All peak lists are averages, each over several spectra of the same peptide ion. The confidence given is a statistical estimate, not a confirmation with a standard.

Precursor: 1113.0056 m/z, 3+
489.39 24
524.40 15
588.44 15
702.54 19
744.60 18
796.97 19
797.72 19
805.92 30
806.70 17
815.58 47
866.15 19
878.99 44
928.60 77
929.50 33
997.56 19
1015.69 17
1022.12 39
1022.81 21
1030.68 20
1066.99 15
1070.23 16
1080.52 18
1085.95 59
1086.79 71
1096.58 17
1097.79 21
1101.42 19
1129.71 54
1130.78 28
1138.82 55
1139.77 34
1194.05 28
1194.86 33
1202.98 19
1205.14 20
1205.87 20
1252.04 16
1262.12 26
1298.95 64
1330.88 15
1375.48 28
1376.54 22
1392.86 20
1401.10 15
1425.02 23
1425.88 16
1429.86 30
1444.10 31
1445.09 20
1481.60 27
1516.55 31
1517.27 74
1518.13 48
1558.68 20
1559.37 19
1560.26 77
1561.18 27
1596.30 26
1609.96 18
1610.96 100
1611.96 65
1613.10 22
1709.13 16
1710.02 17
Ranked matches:
#1 [iTRAQ8plex]-AIVNIISNPVNSTVPIAAEVFK[iTRAQ8plex]K[iTRAQ8plex] 50%
#2 [iTRAQ8plex]-AIVNLISNPVNSTVPIAAEVFK[iTRAQ8plex]K[iTRAQ8plex] 50%
Mass alone cannot separate the I and L versions.
Fragment annotation for the leading candidate:
489.39 24 b2+
524.40 15 unknown
588.44 15 b3+
702.54 19 b4+
744.60 18 unknown
796.97 19 unknown
797.72 19 unknown
805.92 30 y9++ or b13-H2O++
806.70 17 unknown
815.58 47 b5+
866.15 19 unknown
878.99 44 unknown
928.60 77 b6+
929.50 33 b6+ isotope
997.56 19 b7-H2O+ or y13-H2O++
1015.69 17 b7+
1022.12 39 unknown
1022.81 21 unknown
1030.68 20 y3+
1066.99 15 unknown
1070.23 16 unknown
1080.52 18 unknown
1085.95 59 unknown
1086.79 71 unknown
1096.58 17 unknown
1097.79 21 unknown
1101.42 19 unknown
1129.71 54 y4+ or b8+
1130.78 28 unknown
1138.82 55 unknown
1139.77 34 unknown
1194.05 28 unknown
1194.86 33 unknown
1202.98 19 unknown
1205.14 20 y17++
1205.87 20 unknown
1252.04 16 unknown
1262.12 26 y18++
1298.95 64 unknown
1330.88 15 unknown
1375.48 28 y20++
1376.54 22 unknown
1392.86 20 unknown
1401.10 15 unknown
1425.02 23 y21++
1425.88 16 unknown
1429.86 30 unknown
1444.10 31 b22++
1445.09 20 unknown
1481.60 27 y22++
1516.55 31 unknown
1517.27 74 unknown
1518.13 48 unknown
1558.68 20 unknown
1559.37 19 unknown
1560.26 77 unknown
1561.18 27 unknown
1596.30 26 unknown
1609.96 18 unknown
1610.96 100 y9+
1611.96 65 y9+ isotope
1613.10 22 unknown
1709.13 16 unknown
1710.02 17 y10+

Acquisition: organism=Arabidopsis thaliana. Fragmentation = CID. MS2 resolution: low (0.5 m/z tolerance).